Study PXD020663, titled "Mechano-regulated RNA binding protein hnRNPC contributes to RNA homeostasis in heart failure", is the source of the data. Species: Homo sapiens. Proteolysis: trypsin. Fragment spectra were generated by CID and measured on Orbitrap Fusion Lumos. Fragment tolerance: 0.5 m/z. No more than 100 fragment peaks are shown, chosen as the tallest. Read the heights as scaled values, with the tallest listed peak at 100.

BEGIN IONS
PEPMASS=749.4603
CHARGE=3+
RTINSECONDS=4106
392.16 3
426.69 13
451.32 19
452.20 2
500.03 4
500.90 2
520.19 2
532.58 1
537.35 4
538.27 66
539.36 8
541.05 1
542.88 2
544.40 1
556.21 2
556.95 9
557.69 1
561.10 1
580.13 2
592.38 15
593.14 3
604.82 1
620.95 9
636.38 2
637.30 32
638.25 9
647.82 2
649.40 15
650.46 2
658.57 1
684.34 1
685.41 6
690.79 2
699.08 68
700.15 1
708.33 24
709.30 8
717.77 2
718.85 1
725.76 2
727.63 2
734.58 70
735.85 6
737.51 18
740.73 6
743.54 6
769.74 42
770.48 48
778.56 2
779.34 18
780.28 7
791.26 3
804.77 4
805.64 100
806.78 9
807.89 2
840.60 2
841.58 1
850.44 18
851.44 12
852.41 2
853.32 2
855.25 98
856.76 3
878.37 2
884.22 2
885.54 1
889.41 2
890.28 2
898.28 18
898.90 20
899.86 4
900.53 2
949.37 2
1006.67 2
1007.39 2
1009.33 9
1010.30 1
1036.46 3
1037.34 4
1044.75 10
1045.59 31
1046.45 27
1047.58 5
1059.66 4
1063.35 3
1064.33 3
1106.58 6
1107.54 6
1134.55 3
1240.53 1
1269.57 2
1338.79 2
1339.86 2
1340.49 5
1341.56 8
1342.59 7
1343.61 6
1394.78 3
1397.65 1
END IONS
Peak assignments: 451.32 [y1] | 538.27 [y2] | 637.30 [y3] | 708.33 [y4] | 779.34 [y5] | 850.44 [y6] | 1134.55 [y10] | 1394.78 [y12] | 737.51 [b1] | 426.69 [b2++] | 556.95 [b4++] | 592.38 [b5++] | 620.95 [b6++] | 649.40 [b7++] | 699.08 [b8++] | 734.58 [b9++] | 769.74 [b10++] | 805.64 [b11++] | 855.25 [b12++] | 898.90 [b13++] | 743.54 [prec-H2O+++] | 452.20 [y1 13C] | 539.36 [y2 13C] | 638.25 [y3 13C] | 709.30 [y4 13C] | 780.28 [y5 13C] | 851.44 [y6 13C]
Best hit: [+304.2071]-K[+304.2071]DFLAGGVAAAVSK[+304.2071]
Confidence: firm, 99%
Other contenders: none in contention
Monoisotopic mass: 2245.3616 Da; Precursor mass error: -1.1 ppm; Source protein: ADP/ATP translocase 1 (SLC25A4, P12235); Location: 10-23; Protein's organism: Homo sapiens; Precursor neutral mass: 2245.359 Da